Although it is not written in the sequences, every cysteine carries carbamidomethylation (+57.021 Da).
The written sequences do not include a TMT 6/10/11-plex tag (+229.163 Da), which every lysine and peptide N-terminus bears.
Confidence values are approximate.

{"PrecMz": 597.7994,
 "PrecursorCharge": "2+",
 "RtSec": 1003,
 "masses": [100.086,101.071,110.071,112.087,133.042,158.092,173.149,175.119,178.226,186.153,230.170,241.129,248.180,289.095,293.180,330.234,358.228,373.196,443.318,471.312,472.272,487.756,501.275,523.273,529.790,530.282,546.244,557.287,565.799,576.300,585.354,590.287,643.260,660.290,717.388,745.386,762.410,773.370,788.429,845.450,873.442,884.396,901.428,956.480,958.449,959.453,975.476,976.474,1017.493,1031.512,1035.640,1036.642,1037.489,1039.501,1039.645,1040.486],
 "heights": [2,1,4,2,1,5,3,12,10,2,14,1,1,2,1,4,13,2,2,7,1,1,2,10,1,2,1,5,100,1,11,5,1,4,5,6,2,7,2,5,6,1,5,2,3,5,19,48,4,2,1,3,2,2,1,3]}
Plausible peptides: {"QINCQM(+15.99)R": "confident"}
Modifications: oxidation on M6; Elemental formula: C44[13C]4H84N15[15N]O15S2; Theoretical neutral mass: 1193.5848 Da; Bond coverage: 6 of 6; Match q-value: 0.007; Species: Rattus norvegicus
Assignments:
175.12	y1
358.23	b1
471.31	b2
585.35	b3
745.39	b4
873.44	b5
158.09	y1-NH3
546.24	y4-CH4SO
660.29	y5-CH4SO
773.37	y6-CH4SO
956.48	b6-CH4SO
330.23	a1
443.32	a2
717.39	a4
845.45	a5
565.80	precursor-CH4SO++
101.07	imm Q
112.09	imm R-NH3
133.04	imm C(cam)
230.17	tag ion

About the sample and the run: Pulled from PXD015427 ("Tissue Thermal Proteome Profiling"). organism=Rattus norvegicus. Heated tissue or blood lysates processed with modified SP3, trypsin digestion, TMT10 labelling; shotgun LC-MS/MS on Q Exactive and Orbitrap Fusion Lumos. Cleaved with trypsin. The spectra were recorded with HCD fragmentation.